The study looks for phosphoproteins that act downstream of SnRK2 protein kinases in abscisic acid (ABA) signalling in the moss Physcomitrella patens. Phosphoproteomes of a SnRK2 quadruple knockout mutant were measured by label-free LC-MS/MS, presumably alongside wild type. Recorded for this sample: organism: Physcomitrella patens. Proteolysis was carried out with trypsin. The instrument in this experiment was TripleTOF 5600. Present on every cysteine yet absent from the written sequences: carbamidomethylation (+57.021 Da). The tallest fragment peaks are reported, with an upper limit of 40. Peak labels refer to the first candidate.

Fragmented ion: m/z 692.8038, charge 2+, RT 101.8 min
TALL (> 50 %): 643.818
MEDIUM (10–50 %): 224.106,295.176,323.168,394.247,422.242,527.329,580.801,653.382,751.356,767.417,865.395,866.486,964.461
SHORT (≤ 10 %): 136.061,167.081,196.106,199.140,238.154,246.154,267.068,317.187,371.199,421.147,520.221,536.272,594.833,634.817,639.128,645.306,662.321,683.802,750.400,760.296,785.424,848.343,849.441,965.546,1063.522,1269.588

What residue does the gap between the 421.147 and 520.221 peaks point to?
The difference is 99.074, which corresponds to valine (V), residue mass 99.068.

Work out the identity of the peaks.
246.154 = y2 +AR, 527.329 = y5 +PIA, 751.356 = y7 +GS(ph), 865.395 = y8 +N, 964.461 = y9 +V, 1063.522 = y10 +V, 580.801 = y11²⁺ +P, 421.147 = b4, 520.221 = b5 +V, 653.382 = y7-H3PO4, 767.417 = y8-H3PO4, 866.486 = y9-H3PO4, 965.546 = y10-H3PO4, 224.106 = b3-H3PO4, 323.168 = b4-H3PO4, 422.242 = b5-H3PO4, 536.272 = b6-H3PO4, 760.296 = b8-H3PO4, 643.818 = precursor-H3PO4²⁺, 683.802 = precursor-H2O²⁺

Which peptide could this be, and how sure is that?
- GS(ph)PVVNGS(ph)PIAAR (prob. 0.99)

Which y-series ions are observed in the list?
y2, y5, y7, y8, y9, y10 and y11.

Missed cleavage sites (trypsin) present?
Missed cleavages: none.